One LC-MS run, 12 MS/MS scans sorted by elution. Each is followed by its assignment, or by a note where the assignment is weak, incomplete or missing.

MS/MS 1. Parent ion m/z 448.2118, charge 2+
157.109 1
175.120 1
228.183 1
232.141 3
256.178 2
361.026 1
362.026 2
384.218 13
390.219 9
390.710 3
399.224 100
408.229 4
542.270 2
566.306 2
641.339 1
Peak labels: 175.120 y1 | 232.141 y2 | 256.178 b2 | 157.109 y1-H2O | 542.270 y6-H3PO4 | 641.339 y7-H3PO4 | 566.306 b6-H3PO4 | 228.183 a2 | 399.224 precursor-H3PO4²⁺
Proposed sequence: RVPGSS(ph)GR
Estimated confidence: uncertain, 50%
Alternative assignments: RVPGS(ph)SGR (uncertain, 45%)

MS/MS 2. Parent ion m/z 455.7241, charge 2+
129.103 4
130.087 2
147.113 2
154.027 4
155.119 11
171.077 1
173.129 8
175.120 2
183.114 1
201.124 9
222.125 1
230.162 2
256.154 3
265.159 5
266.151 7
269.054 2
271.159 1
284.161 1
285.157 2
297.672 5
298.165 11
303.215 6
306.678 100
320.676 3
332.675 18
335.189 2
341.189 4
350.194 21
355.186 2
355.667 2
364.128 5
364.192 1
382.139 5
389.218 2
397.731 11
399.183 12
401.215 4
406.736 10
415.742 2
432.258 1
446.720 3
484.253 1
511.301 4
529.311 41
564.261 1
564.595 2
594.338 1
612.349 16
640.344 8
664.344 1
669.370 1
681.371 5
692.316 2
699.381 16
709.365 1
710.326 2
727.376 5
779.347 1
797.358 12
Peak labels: 147.113 y1 | 303.215 y2 | 432.258 y3 | 529.311 y4 | 265.159 y4²⁺ | 710.326 y5 | 355.667 y5²⁺ | 797.358 y6 | 399.183 y6²⁺ | 201.124 b2 | 382.139 b3 | 129.103 y1-H2O | 130.087 y1-NH3 | 511.301 y4-H2O | 256.154 y4-H2O²⁺ | 612.349 y5-H3PO4 | 692.316 y5-H2O | 306.678 y5-H3PO4²⁺ | 699.381 y6-H3PO4 | 779.347 y6-H2O | 350.194 y6-H3PO4²⁺ | 183.114 b2-H2O | 284.161 b3-H3PO4 | 364.128 b3-H2O | 173.129 a2 | 406.736 precursor-H3PO4²⁺ | 446.720 precursor-H2O²⁺ | 269.054 internal-ST(ph)
Proposed sequence: IST(ph)PERK
Estimated confidence: secure, 99%
Alternative assignments: none close

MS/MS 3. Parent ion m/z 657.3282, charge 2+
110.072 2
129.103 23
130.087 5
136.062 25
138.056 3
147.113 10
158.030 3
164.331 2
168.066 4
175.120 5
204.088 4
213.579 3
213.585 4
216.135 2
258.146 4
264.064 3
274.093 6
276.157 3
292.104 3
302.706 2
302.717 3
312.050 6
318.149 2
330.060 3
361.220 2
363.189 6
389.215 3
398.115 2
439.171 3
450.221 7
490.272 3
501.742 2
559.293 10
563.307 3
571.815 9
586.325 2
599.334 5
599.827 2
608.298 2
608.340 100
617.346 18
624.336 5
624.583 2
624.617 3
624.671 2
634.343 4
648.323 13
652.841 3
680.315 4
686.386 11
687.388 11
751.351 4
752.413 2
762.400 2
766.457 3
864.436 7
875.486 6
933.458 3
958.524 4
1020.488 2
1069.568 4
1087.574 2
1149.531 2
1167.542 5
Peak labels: 147.113 y1 | 276.157 y2 | 363.189 y3 | 450.221 y4 | 563.307 y5 | 634.343 y6 | 762.400 y7 | 875.486 y8 | 439.171 b3 | 680.315 b5 | 751.351 b6 | 864.436 b7 | 1167.542 b10 | 129.103 y1-H2O | 130.087 y1-NH3 | 258.146 y2-H2O | 958.524 y9-H3PO4 | 766.457 b7-H3PO4 | 933.458 b8-H2O | 1020.488 b9-H2O | 1069.568 b10-H3PO4 | 1149.531 b10-H2O | 608.340 precursor-H3PO4²⁺ | 648.323 precursor-H2O²⁺
Proposed sequence: TRT(ph)LQALSSEK
Estimated confidence: favoured, 65%
Alternative assignments: T(ph)RTLQALSSEK (outside chance, 35%)

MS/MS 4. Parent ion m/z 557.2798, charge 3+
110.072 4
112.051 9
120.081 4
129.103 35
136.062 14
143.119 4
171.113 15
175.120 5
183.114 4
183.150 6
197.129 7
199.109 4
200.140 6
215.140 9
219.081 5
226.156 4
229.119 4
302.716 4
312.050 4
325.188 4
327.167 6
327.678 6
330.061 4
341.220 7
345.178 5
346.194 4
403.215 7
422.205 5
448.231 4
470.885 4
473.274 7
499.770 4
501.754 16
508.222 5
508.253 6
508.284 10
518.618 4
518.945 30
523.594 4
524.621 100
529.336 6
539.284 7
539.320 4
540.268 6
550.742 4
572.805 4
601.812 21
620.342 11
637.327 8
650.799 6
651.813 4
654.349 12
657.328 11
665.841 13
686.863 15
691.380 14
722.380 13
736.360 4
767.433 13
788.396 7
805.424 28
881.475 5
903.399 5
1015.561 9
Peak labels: 903.399 y7 | 200.140 b2 | 654.349 b6 | 327.678 b6²⁺ | 767.433 b7 | 881.475 b8 | 129.103 y1-H2O | 345.178 y3-H3PO4 | 473.274 y4-H3PO4 | 620.342 y5-H3PO4 | 691.380 y6-H3PO4 | 346.194 y6-H3PO4²⁺ | 805.424 y7-H3PO4 | 403.215 y7-H3PO4²⁺ | 1015.561 y9-H3PO4 | 508.284 y9-H3PO4²⁺ | 572.805 y10-H3PO4²⁺ | 686.863 y12-H3PO4²⁺ | 722.380 y13-H3PO4²⁺ | 183.114 b2-NH3 | 539.284 b5-H2O | 540.268 b5-NH3 | 637.327 b6-NH3 | 524.621 precursor-H3PO4³⁺ | 143.119 internal-AV-CO | 171.113 internal-AV | 229.119 internal-VE | 325.188 internal-PLN | 120.081 imm. F
Proposed sequence: KAVEEPLNAFKES(ph)K
Estimated confidence: secure, 99%
Alternative assignments: none close

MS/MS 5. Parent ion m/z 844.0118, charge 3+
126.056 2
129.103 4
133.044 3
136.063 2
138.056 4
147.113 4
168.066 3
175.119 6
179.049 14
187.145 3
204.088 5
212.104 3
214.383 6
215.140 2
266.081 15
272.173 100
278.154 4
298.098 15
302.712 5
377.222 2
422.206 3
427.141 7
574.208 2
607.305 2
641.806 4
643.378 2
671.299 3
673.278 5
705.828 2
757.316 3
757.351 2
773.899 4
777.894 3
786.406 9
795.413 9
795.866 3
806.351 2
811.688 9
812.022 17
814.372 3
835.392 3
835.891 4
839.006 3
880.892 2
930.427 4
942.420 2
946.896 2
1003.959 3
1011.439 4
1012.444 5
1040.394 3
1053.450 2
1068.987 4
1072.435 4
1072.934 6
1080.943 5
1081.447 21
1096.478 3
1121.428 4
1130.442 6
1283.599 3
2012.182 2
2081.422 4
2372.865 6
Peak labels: 175.119 y1 | 272.173 y2 | 757.351 y7 | 814.372 y8 | 641.806 y13²⁺ | 298.098 b2 | 427.141 b3 | 574.208 b4 | 673.278 b5 | 1080.943 b20-H3PO4²⁺ | 1121.428 b20-NH3²⁺ | 133.044 a1
Proposed sequence: C(cam)HEFVTFS(ph)C(cam)PGADKGPASDDPR
Estimated confidence: uncertain, 60%
Alternative assignments: C(cam)HEFVT(ph)FSC(cam)PGADKGPASDDPR (outside chance, 30%)

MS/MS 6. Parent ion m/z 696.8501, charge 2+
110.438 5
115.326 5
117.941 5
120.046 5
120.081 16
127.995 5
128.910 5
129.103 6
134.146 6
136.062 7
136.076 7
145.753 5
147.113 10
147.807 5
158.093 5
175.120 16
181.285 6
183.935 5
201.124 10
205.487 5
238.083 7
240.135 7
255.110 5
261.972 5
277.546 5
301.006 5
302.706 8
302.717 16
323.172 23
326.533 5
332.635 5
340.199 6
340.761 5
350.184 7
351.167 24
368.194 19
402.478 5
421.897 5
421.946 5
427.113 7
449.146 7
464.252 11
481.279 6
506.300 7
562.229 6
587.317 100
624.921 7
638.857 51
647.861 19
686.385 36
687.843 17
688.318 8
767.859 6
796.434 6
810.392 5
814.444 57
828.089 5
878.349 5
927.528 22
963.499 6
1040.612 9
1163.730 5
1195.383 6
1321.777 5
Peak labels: 175.120 y1 | 587.317 y5 | 686.385 y6 | 814.444 y7 | 927.528 y8 | 1040.612 y9 | 796.434 y7-H2O | 255.110 b3-H3PO4 | 368.194 b4-H3PO4 | 449.146 b4-NH3 | 481.279 b5-H3PO4 | 562.229 b5-NH3 | 158.093 a2 | 647.861 precursor-H3PO4²⁺ | 687.843 precursor-H2O²⁺
Proposed sequence: QGS(ph)LIQVPSVER
Estimated confidence: secure, 99%
Alternative assignments: none close

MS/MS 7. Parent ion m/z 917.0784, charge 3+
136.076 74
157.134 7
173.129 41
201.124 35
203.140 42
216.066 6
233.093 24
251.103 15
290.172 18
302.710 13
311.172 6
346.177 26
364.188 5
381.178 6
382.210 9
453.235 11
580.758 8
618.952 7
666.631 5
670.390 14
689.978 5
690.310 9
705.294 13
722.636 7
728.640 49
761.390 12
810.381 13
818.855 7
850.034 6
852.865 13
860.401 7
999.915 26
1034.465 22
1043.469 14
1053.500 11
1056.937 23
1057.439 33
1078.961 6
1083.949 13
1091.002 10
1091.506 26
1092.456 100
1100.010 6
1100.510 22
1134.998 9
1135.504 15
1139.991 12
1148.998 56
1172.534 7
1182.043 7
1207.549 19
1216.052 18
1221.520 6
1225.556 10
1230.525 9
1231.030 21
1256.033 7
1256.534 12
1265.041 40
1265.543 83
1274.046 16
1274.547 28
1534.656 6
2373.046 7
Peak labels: 203.140 y2 | 290.172 y3 | 453.235 y4 | 860.401 b7 | 580.758 b10²⁺ | 1534.656 b14 | 999.915 b18²⁺ | 1056.937 b19²⁺ | 1092.456 b20²⁺ | 1148.998 b21²⁺ | 1230.525 b22²⁺ | 1274.046 b23²⁺ | 852.865 b16-H3PO4²⁺ | 1043.469 b20-H3PO4²⁺ | 1083.949 b20-NH3²⁺ | 1100.010 b21-H3PO4²⁺ | 1139.991 b21-H2O²⁺ | 1221.520 b22-H2O²⁺ | 1265.041 b23-H2O²⁺ | 1265.543 b23-NH3²⁺ | 173.129 internal-SL-CO | 201.124 internal-SL | 233.093 internal-YS-H2O | 251.103 internal-YS | 311.172 internal-PVN | 346.177 internal-IYS-H2O | 364.188 internal-IYS | 382.210 internal-PVNA | 136.076 imm. Y | 1057.439 b19²⁺ M+1 | 1231.030 b22²⁺ M+1 | 1274.547 b23²⁺ M+1
Proposed sequence: KDKEETEGNESSEATS(ph)PVNAIYSLA
Estimated confidence: favoured, 80%
Alternative assignments: KDKEETEGNESSEAT(ph)SPVNAIYSLA (outside chance, 5%)

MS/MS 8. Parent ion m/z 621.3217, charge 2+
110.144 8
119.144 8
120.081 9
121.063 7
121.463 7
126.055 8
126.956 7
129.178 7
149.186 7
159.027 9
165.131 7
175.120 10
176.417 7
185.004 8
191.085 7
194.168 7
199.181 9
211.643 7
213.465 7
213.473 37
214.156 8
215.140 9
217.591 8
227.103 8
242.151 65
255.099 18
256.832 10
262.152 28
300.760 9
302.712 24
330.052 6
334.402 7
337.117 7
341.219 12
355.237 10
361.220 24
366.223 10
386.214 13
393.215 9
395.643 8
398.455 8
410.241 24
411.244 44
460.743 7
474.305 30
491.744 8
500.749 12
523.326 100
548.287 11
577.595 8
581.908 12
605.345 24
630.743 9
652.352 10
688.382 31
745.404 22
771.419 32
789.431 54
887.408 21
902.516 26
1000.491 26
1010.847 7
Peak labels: 175.120 y1 | 262.152 y2 | 361.220 y3 | 474.305 y4 | 605.345 y5 | 887.408 y7 | 1000.491 y8 | 500.749 y8²⁺ | 242.151 b3 | 355.237 b4 | 688.382 y6-H3PO4 | 789.431 y7-H3PO4 | 902.516 y8-H3PO4 | 491.744 y8-H2O²⁺ | 548.287 y9-H2O²⁺ | 214.156 a3
Proposed sequence: GAILTT(ph)MLVSR
Estimated confidence: probable, 95%
Alternative assignments: none close

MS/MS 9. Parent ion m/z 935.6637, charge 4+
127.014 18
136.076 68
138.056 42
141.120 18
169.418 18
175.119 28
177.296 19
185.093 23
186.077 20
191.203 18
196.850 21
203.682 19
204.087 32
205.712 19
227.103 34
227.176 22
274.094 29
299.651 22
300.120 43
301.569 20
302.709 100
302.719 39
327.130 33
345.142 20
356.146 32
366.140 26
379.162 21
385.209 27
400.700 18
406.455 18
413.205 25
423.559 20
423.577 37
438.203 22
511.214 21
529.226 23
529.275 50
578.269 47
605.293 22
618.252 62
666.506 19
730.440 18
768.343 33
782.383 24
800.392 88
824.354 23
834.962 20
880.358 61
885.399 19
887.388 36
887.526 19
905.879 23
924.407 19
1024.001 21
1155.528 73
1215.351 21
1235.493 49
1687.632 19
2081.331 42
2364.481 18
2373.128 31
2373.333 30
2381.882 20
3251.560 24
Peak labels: 175.119 y1 | 529.275 y4 | 800.392 y7 | 400.700 y7²⁺ | 1155.528 y10 | 578.269 y10²⁺ | 824.354 y14²⁺ | 905.879 y15²⁺ | 345.142 b3 | 529.226 b5 | 299.651 y5-H2O²⁺ | 782.383 y7-H2O | 327.130 b3-H2O | 511.214 b5-H2O | 356.146 internal-PEE | 379.162 internal-QSY | 136.076 imm. Y
Proposed sequence: ESQPSPPAQEAGYSTLAQSYPS(ph)DLPEEPSSPQER
Estimated confidence: outside chance, 25%
Alternative assignments: ESQPSPPAQEAGYSTLAQSYPSDLPEEPSS(ph)PQER (outside chance, 15%); ESQPSPPAQEAGYSTLAQSY(ph)PSDLPEEPSSPQER (outside chance, 10%)

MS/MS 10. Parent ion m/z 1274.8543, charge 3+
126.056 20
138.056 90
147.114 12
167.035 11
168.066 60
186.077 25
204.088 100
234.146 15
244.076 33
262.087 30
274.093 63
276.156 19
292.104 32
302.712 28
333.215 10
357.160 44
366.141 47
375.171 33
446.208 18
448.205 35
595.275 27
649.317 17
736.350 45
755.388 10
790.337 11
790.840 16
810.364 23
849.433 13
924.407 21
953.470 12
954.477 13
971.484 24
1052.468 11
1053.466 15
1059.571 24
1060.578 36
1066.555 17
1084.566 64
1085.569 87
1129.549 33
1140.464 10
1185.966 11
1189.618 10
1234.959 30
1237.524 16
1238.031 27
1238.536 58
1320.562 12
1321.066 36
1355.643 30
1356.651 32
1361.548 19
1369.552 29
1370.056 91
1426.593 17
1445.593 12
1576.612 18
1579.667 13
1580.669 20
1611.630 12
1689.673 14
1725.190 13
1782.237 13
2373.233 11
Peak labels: 147.114 y1 | 276.156 y2 | 448.205 y4 | 595.275 y5 | 810.364 y7 | 924.407 y8 | 1052.468 y9 | 1238.536 y10 | 1579.667 y13 | 790.337 y13²⁺ | 262.087 b2 | 375.171 b3 | 446.208 b4 | 1129.549 b11 | 1355.643 b13 | 244.076 b2-H2O | 357.160 b3-H2O | 790.840 y13²⁺ M+1 | 1356.651 b13 M+1 | 1580.669 y13 M+1
Proposed sequence: C(cam)TIAGVAYGHVPEPEDYGC(cam)S(ph)PDEWQNSQFGDEK
Estimated confidence: favoured, 75%
Alternative assignments: C(cam)TIAGVAYGHVPEPEDY(ph)GC(cam)SPDEWQNSQFGDEK (outside chance, 15%)

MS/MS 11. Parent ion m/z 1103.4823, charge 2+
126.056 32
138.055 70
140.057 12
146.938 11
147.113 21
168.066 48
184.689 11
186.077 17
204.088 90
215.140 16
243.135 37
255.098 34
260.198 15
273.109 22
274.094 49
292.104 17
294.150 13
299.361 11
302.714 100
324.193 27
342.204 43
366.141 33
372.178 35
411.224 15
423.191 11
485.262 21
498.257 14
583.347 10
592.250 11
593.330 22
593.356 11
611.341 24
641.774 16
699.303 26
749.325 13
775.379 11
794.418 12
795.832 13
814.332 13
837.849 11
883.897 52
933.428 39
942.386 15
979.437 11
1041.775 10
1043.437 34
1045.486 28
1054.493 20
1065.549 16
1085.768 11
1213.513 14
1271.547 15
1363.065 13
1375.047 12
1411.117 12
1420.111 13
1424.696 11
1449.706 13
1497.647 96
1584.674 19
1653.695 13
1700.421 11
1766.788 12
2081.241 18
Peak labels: 147.113 y1 | 294.150 y2 | 423.191 y3 | 699.303 y5 | 814.332 y6 | 942.386 y7 | 1043.437 y8 | 1271.547 y10 | 1497.647 y12 | 749.325 y12²⁺ | 1584.674 y13 | 243.135 b2 | 342.204 b3 | 979.437 y8-CH4SO | 1653.695 y14-H3PO4 | 1766.788 y15-H3PO4 | 883.897 y15-H3PO4²⁺ | 933.428 y16-H3PO4²⁺ | 324.193 b3-H2O | 611.341 b6-H3PO4 | 1065.549 b10-H3PO4 | 215.140 a2 | 1054.493 precursor-H3PO4²⁺
Proposed sequence: ELVLS(ph)SPEDLTQDFEEM(ox)K
Estimated confidence: probable, 95%
Alternative assignments: ELVLSS(ph)PEDLTQDFEEM(ox)K (outside chance, 5%)

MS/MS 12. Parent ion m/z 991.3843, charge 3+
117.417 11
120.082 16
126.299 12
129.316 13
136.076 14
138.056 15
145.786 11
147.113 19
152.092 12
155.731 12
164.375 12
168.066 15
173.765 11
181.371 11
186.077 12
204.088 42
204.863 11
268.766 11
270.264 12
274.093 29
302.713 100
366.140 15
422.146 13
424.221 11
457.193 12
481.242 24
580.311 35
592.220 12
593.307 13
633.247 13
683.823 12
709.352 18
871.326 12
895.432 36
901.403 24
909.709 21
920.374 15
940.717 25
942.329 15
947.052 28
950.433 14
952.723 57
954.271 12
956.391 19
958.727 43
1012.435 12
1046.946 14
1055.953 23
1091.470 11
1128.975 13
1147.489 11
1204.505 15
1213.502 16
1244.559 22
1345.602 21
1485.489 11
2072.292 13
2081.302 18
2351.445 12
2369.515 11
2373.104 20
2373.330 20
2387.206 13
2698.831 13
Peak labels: 147.113 y1 | 424.221 y3 | 481.242 y4 | 580.311 y5 | 709.352 y6 | 895.432 y7 | 1244.559 y10 | 1345.602 y11 | 901.403 y15²⁺ | 958.727 precursor-H3PO4³⁺ | 457.193 internal-PEET | 120.082 imm. F | 136.076 imm. Y
Proposed sequence: S(ph)SSYDEAS(ph)LAPEETTDSFWEVGNYK
Estimated confidence: outside chance, 20%
Alternative assignments: S(ph)S(ph)SYDEASLAPEETTDSFWEVGNYK (outside chance, 15%); SS(ph)SYDEAS(ph)LAPEETTDSFWEVGNYK (outside chance, 15%); S(ph)SS(ph)YDEASLAPEETTDSFWEVGNYK (outside chance, 15%)

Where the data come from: The sample was obtained from Homo sapiens. Experimental condition: material: brain tissue, perirhinal cortex; clinical group: Alzheimer's disease (Braak stage III-IV); extract: Fe(III)-IMAC phosphopeptide enrichment. Protease for the digest: trypsin. Fragmentation: HCD; instrument: Q Exactive HF.